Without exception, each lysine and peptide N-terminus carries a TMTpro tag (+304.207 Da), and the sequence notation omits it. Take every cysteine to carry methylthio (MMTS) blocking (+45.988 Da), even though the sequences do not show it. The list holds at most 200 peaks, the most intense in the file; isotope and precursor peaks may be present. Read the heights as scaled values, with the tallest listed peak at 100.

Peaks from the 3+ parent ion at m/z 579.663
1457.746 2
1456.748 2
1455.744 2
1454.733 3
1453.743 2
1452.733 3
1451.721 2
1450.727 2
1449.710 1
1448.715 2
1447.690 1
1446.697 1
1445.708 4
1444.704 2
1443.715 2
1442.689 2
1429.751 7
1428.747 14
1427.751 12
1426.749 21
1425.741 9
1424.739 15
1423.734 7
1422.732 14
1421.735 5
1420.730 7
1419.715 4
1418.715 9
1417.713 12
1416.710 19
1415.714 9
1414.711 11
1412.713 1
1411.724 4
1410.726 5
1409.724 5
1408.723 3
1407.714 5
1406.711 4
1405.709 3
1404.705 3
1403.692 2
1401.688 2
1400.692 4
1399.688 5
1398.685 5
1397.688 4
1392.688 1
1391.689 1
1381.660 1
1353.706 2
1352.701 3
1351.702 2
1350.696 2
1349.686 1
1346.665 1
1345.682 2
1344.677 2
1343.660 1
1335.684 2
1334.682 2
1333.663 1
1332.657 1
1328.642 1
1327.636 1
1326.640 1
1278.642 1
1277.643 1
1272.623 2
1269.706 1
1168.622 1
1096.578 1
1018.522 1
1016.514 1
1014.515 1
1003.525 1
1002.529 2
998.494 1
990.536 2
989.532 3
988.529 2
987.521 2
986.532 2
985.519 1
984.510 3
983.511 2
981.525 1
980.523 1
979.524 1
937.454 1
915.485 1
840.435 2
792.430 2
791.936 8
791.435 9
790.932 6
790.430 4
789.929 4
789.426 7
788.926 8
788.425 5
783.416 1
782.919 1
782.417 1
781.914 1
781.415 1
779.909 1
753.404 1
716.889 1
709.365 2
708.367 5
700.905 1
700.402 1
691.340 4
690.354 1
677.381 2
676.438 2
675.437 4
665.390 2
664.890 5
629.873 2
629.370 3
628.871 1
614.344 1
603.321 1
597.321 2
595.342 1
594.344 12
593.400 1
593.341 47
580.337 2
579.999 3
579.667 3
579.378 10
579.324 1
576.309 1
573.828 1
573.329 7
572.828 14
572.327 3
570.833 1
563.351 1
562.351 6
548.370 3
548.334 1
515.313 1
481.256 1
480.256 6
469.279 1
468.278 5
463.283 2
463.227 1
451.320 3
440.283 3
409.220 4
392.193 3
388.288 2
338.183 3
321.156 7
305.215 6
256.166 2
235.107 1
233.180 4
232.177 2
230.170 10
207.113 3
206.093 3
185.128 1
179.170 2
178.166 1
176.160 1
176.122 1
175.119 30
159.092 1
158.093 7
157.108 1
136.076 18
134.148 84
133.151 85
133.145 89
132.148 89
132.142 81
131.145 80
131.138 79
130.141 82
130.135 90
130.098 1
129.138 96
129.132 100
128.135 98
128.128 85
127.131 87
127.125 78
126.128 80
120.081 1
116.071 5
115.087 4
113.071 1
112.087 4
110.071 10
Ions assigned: imm R-NH3 = 112.087, reporter = 126.128, reporter = 127.125, reporter = 127.131, reporter = 128.128, reporter = 128.135, reporter = 129.132, reporter = 129.138, reporter = 130.135, reporter = 130.141, reporter = 131.138, reporter = 131.145, reporter = 132.142, reporter = 132.148, reporter = 133.145, reporter = 133.151, reporter = 134.148, imm Y = 136.076, y1-H2O = 157.108, y1-NH3 = 158.093, y1 = 175.119, y1 isotope = 176.122, int. IAA = 256.166, tag ion = 305.215, y2-NH3 = 321.156, y2 = 338.183, y3-NH3 = 392.193, y3 = 409.220, a1 = 440.283, y4-NH3 = 463.227, b1 = 468.278, b1 isotope = 469.279, y4 = 480.256, y4 isotope = 481.256, b3++ = 515.313, y7++ = 570.833, b4++ = 572.828, b4++ isotope = 573.329, b4++ 2nd isotope = 573.828, y5-NH3 = 576.309, precursor+++ = 579.667, precursor+++ isotope = 579.999, precursor+++ 2nd isotope = 580.337, y5 = 593.341, y5 isotope = 594.344, y5 2nd isotope = 595.342, b2 = 597.321, b5++ = 629.370, b5++ isotope = 629.873, b6++ = 664.890, b6++ isotope = 665.390, int. EKD = 677.381, y6-H2O = 690.354, y6-NH3 = 691.340, b7++ = 700.402, b7++ isotope = 700.905, y6 = 708.367, y6 isotope = 709.365, y8 = 1269.706
Interpretation: YEKDIAAYR (confidence 0.99)
Modified residues: only the fixed ones | Formula: C67[13C]14H127N15[15N]4O22 | Explained intensity: 77% | Cleavages seen: 8 of 8 | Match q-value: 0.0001 | Observed mass: 1735.967 Da | Order taken from the database: none

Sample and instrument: The sample was taken from Homo sapiens. Sample details: strain: LNCaP; material: nuclear lysate. Proteolysis was carried out with trypsin. Instrument used: Orbitrap Exploris 480. Fragmentation used: HCD.